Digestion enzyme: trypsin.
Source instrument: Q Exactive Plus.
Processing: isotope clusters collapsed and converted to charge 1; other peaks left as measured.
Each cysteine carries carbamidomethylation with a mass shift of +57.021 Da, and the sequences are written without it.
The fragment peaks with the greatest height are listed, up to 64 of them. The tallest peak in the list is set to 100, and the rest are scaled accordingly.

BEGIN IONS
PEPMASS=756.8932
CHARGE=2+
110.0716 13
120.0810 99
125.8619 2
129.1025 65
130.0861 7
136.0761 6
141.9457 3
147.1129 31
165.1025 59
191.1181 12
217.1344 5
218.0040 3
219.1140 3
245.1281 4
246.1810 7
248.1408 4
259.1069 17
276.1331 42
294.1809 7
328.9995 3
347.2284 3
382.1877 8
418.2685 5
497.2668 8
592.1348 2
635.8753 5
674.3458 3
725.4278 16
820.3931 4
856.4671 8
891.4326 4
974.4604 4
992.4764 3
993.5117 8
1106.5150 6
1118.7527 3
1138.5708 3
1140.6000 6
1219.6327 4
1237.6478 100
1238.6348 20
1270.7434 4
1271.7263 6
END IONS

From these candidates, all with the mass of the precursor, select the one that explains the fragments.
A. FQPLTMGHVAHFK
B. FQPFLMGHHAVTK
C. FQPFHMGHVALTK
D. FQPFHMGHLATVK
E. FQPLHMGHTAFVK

Which one? D, FQPFHMGHLATVK.

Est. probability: 99%
Peak identities: H immonium at 110.0716, F immonium at 120.0810, y_1-H2O at 129.1025, y_1-NH3 at 130.0861, y_1 at 147.1129, int PF-CO at 217.1344, int PF at 245.1281, y_2 at 246.1810, a_2 at 248.1408, b_2-NH3 at 259.1069, b_2 at 276.1331, y_3 at 347.2284, int PFH at 382.1877, y_4 at 418.2685, y_9++ at 497.2668, y_12-H2O++ at 674.3458, y_7 at 725.4278, y_8 at 856.4671, y_10 at 1140.6000, y_11-H2O at 1219.6327, y_11 at 1237.6478